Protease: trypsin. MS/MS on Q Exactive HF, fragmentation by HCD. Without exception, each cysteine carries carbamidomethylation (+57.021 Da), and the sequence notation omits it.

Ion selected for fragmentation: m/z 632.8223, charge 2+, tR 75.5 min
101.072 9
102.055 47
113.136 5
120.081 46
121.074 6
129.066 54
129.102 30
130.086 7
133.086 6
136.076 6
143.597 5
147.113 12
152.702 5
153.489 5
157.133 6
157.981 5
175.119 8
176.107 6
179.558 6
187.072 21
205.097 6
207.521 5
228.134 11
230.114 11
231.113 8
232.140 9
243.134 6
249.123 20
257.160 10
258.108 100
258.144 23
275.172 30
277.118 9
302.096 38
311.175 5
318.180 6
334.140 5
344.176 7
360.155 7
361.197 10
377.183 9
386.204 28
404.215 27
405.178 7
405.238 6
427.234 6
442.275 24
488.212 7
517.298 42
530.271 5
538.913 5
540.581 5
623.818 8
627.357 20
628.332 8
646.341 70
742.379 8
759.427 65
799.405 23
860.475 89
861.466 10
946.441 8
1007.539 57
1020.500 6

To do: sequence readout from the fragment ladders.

Given a precursor m/z of 632.8223 and a charge of 2+, the neutral mass equals 1263.630 Da.

From the C-terminus, the y series, with water plus one proton (19.018) as its origin:
y1 147.113: +128.095 = K
y2 275.172: +128.059 = Q
y3 404.215: +129.043 = E
y4 517.298: +113.083 = L/I
y5 646.341: +129.043 = E
y6 759.427: +113.086 = L/I
y7 860.475: +101.048 = T
y8 1007.539: +147.064 = F
Delta (MH+ - last y): 257.10 = possibly A + W, or C(+57.02) + P, or E + Q (order not shown)

The b-ion series, read from the N-terminus, with a start of 1.007 (one proton):
b(n) 129.066: +128.059 = possibly Q, or A + G (order not shown)
b(n) 258.108: +129.042 = E
b(n) 405.178: +147.070 = F

Sequence with mass gaps: [128.059 Da]EFTLELEQK. I and L are not distinguished.

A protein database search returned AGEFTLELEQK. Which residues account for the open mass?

Gap 128.059 -> AG (128.059)
Calculated mass 1263.635 Da; observed 1263.630 Da.

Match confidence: 99%
Fragment assignments:
| m/z | ion |
|---|---|
| 147.11 | y1 |
| 275.17 | y2 |
| 404.22 | y3 |
| 517.30 | y4 |
| 646.34 | y5 |
| 759.43 | y6 |
| 860.48 | y7 |
| 1007.54 | y8 |
| 129.07 | b2 |
| 258.11 | b3 |
| 405.18 | b4 |
| 129.10 | y1-H2O |
| 130.09 | y1-NH3 |
| 257.16 | y2-H2O |
| 258.14 | y2-NH3 |
| 386.20 | y3-H2O |
| 628.33 | y5-H2O |
| 488.21 | b5-H2O |
| 101.07 | a2 |
| 230.11 | a3 |
| 377.18 | a4 |
| 623.82 | precursor-H2O^2+ |
| 187.07 | GE internal |
| 231.11 | FT-H2O internal |
| 243.13 | LE internal |
| 249.12 | FT internal |
| 277.12 | EF internal |
| 334.14 | GEF internal |
| 102.06 | immonium E |
| 120.08 | immonium F |